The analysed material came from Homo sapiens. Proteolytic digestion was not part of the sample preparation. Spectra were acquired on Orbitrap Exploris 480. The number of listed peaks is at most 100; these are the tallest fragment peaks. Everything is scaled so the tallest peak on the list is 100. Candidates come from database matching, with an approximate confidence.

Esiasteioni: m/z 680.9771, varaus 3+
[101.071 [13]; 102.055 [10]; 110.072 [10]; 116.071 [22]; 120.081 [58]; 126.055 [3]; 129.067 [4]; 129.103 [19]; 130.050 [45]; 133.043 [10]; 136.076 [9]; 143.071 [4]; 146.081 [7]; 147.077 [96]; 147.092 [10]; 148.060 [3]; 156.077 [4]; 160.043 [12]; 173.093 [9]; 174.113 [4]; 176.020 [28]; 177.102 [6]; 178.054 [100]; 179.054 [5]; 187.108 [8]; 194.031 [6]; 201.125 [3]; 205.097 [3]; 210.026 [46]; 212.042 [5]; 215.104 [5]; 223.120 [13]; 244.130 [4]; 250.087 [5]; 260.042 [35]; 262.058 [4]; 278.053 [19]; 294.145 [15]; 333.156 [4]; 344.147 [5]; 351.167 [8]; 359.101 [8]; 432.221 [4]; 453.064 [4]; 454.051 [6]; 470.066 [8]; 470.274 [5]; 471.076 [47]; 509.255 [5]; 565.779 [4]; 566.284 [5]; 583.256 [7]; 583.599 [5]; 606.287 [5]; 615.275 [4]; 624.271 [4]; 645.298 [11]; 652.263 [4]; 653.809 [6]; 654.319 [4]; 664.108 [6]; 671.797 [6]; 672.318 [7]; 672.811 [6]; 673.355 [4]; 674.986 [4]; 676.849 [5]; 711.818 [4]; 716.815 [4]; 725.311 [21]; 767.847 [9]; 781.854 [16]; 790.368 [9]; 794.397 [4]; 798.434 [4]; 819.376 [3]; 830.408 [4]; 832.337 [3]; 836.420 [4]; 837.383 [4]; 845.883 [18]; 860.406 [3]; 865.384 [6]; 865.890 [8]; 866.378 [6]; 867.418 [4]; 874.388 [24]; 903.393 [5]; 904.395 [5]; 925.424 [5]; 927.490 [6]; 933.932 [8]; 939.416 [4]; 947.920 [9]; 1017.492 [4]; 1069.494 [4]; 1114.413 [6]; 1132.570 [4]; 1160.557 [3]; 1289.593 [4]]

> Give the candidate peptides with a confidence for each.
  DVVRKEAESC(+57.02)DC(+57.02)LQGFQ (prob. 99%)

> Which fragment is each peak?
y1 (147.077), Imm-F (120.081), y1-NH3 (130.050), b15++ (874.388), b12++ (725.311), b14++ (845.883), b13++ (781.854), y2 (294.145), Imm-Q (101.071), b11++ (645.298), Imm-E (102.055), Imm-C(cam) (133.043), b16++ (947.920), b15-NH3++ (865.890), a2 (187.108), y3 (351.167), b8 (927.490), b15-H2O++ (865.384), b4 (470.274), b2 (215.104), b16-NH3++ (939.416), y1-H2O (129.067), y3-H2O (333.156), b11 (1289.593)

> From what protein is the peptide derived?
Tubulin beta-4A chain (TUBB4A, P04350), residues 118 to 134 (not unique: other genes encoding it, 4).

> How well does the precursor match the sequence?
Calculated m/z: 680.9753; error: +2.6 ppm.

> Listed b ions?
b2, b4, b8, b11, b12, b13, b14, b15 and b16.

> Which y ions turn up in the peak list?
y1, y2 and y3.